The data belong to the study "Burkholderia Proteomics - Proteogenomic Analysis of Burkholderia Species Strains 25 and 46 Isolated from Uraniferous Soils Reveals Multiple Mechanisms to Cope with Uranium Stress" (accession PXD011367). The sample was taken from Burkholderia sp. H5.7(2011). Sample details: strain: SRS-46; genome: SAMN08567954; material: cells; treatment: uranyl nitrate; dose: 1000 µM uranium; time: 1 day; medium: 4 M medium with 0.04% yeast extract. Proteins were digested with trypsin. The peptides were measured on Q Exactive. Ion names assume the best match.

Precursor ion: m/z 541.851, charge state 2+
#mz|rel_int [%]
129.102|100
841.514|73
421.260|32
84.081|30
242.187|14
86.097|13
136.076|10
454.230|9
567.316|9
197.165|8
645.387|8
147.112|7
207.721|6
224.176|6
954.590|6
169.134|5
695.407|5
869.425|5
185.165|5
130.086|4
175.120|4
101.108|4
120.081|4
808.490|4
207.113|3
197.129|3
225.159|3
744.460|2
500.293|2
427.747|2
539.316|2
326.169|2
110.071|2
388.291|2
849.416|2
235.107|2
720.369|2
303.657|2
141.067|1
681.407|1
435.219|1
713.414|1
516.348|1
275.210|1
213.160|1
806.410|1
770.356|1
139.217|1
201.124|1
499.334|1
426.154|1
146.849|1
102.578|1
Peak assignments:
imm(K-NH3)	84.081
imm(L/I)	86.097
a1	101.108
y1-H2O	129.102
y1-NH3	130.086
y1	147.112
internal PV-CO	169.134
internal PV	197.129
b2-H2O	224.176
b2-NH3	225.159
b2	242.187
y2	275.210
internal PVE	326.169
y3	388.291
y7²⁺	421.260
internal PVEQ	454.230
y4	516.348
internal PVEQL	567.316
y5	645.387
b6	695.407
y6	744.460
b7	808.490
y7	841.514
y8	954.590
Ranked matches:
* KLPVEQLKK (confident)
Molecular formula: C50H91N13O13
Calculated monoisotopic mass: 1081.6859 Da
Matched intensity: 82%
Bonds covered: 8 of 8
Measured neutral mass: 1081.687 Da